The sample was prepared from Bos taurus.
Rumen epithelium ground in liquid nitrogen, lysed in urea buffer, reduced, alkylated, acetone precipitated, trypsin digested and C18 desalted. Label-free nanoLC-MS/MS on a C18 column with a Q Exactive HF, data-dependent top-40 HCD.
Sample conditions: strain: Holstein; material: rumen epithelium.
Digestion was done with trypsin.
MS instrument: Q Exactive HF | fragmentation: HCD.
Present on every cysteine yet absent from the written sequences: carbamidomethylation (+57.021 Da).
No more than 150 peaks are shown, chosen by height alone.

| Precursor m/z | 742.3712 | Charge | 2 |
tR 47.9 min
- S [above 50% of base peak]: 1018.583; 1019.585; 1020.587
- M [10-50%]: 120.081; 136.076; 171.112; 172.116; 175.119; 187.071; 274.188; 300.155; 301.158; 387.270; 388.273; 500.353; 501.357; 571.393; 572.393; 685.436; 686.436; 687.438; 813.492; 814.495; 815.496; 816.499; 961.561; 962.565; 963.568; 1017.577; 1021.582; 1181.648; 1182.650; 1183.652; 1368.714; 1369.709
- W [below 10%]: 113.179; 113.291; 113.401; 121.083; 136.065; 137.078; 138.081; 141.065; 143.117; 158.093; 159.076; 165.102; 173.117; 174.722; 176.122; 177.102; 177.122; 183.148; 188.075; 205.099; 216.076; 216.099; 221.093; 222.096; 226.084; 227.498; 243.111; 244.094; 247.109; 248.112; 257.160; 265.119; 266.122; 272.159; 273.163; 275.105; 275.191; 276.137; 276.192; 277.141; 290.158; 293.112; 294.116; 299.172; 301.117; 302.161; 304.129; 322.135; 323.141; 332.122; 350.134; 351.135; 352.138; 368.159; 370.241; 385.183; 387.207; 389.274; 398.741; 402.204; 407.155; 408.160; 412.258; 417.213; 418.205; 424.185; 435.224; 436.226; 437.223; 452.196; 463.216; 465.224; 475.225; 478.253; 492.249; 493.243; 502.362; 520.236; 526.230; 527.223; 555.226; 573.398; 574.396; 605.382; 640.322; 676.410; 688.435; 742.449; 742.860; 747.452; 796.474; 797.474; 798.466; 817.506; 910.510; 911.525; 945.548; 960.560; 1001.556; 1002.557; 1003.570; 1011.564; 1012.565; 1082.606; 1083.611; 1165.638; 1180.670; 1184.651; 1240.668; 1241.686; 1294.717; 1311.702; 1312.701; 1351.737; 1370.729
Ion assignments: immonium F 120.081, immonium Y 136.076, immonium Y iso1 137.078, immonium Y iso2 138.081, y1-NH3 158.093, y1 175.119, y1 iso1 176.122, a2 216.099, b2-H2O 226.084, b2 244.094, b3 301.117, y5 605.382, y6 676.410, y7 747.452, y8 910.510, y9 1011.564, y9 iso1 1012.565, y10 1082.606, y10 iso1 1083.611, y11-H2O 1165.638, y12 1240.668, y13 1369.709
Candidates:
#1 NEGTATYAAAVLFR (90%)
Elemental formula: C66H102N18O21 | Monoisotopic mass: 1482.7467 Da | Error: -12.7 ppm | From protein: Junction plakoglobin (JUP, Q8SPJ1) | Protein's organism: Bos taurus | Measured neutral mass: 1482.728 Da | Stretches of unproven order: A10-F13